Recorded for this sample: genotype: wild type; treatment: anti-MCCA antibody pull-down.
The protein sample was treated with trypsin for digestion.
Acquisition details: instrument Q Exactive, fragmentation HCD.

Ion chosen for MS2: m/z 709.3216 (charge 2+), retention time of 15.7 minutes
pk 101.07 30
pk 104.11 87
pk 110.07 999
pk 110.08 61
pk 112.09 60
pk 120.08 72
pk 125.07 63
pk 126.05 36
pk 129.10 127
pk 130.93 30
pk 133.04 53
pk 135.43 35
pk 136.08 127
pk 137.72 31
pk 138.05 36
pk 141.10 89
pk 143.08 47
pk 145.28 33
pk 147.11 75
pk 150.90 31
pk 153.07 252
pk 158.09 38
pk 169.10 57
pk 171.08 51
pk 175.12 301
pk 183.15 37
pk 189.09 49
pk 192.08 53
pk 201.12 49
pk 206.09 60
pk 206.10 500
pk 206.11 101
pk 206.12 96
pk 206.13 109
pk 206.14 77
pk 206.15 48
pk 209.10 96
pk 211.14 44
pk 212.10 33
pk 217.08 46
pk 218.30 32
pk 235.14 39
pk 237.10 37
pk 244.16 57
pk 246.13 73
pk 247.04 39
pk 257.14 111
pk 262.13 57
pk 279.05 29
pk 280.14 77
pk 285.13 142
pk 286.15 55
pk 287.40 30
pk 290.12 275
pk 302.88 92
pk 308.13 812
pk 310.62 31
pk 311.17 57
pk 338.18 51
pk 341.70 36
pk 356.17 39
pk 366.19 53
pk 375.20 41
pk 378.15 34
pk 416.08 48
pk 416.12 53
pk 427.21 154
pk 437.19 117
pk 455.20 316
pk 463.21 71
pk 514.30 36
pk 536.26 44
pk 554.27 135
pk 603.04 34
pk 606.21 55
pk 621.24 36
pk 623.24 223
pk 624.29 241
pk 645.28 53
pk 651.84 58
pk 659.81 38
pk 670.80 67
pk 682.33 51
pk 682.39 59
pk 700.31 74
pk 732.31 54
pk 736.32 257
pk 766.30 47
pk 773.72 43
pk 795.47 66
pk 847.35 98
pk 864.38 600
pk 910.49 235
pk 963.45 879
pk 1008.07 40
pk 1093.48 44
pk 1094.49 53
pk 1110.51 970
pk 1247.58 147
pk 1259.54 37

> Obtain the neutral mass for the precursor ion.
With 1.00728 as the proton mass, (m/z − 1.00728) × 2 = 1416.629 Da.

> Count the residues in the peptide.
Length: 11 residues.

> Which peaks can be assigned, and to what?
175.12 y(1); 463.21 y(3); 623.24 y(4); 736.32 y(5); 864.38 y(6); 963.45 y(7); 1110.51 y(8); 1247.58 y(9); 624.29 y(9)++; 659.81 y(10)++; 171.08 b(2); 308.13 b(3); 455.20 b(4); 554.27 b(5); 682.33 b(6); 158.09 y(1)-NH3; 286.15 y(2)-NH3; 606.21 y(4)-NH3; 847.35 y(6)-NH3; 153.07 b(2)-H2O; 290.12 b(3)-H2O; 437.19 b(4)-H2O; 536.26 b(5)-H2O; 143.08 a(2); 280.14 a(3); 427.21 a(4); 700.31 precursor-H2O++; 209.10 internal-AH; 257.14 internal-HF-CO; 285.13 internal-HF; 356.17 internal-AHF; 375.20 internal-FVQ; 101.07 immonium Q; 110.07 immonium H; 112.09 immonium R-NH3; 120.08 immonium F; 133.04 immonium C(cam)

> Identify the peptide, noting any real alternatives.
* [Acetyl]-GAHFVQLC[Carbamidomethyl]C[Carbamidomethyl]QR | very likely

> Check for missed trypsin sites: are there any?
There are none.

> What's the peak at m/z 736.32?
The annotation at m/z 736.32 is y(5), which stands for the last 5 residues (LCCQR), charge 1+.

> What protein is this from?
Methylcrotonoyl-CoA carboxylase beta chain, mitochondrial (Mccc2, Q3ULD5), residues 384 to 394.